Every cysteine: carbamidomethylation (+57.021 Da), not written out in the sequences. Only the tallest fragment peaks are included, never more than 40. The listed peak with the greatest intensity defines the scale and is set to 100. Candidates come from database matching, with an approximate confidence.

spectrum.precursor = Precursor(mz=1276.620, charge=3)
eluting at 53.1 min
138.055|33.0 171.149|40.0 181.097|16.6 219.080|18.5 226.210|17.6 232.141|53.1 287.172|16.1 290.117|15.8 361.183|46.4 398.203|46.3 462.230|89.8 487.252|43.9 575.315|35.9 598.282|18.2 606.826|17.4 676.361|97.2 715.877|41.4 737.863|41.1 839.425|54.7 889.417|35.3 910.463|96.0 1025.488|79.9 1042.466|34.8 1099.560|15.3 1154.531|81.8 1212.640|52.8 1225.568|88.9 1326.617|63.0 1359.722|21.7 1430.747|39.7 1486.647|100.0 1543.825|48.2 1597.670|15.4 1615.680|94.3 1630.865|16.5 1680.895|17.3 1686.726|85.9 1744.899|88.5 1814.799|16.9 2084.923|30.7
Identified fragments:
- 232.14: y2
- 361.18: y3
- 181.10: y3++
- 462.23: y4
- 575.32: y5
- 676.36: y6
- 839.43: y7
- 910.46: y8
- 1025.49: y9
- 1154.53: y10
- 1225.57: y11
- 1326.62: y12
- 1486.65: y13
- 1615.68: y14
- 1686.73: y15
- 1814.80: y16
- 1042.47: y19++
- 219.08: b2
- 290.12: b3
- 889.42: b8
- 1099.56: b10
- 1212.64: b11
- 606.83: b11++
- 1359.72: b12
- 1430.75: b13
- 715.88: b13++
- 1543.83: b14
- 1630.87: b15
- 1744.90: b16
- 1597.67: y14-H2O
- 398.20: int. PTAQ
- 598.28: int. PTAQAE
Likeliest peptide: AM[+15.9949]ASINERPIIFALSNPTAQAECTAEDAYTLTEGR
Match confidence: 0.90
Modified residues: oxidation on M2 | Monoisotopic mass: 3826.8142 Da | Intensity explained: 87% | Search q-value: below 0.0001 | Source protein: NAD-dependent malic enzyme, mitochondrial (Me2, Q99KE1) | Organism: Mus musculus | Order not shown by the fragments: A1-M2, S4-R8, P9-I10, P17-A19, G34-R35

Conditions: The origin of the sample is Mus musculus. Conditions of this sample: strain: NIH3T3; material: cell lysate; extract: biotinylated 20(S)-hydroxycholesterol probe pulldown. Digestion protease: trypsin. MS/MS fragmentation: HCD.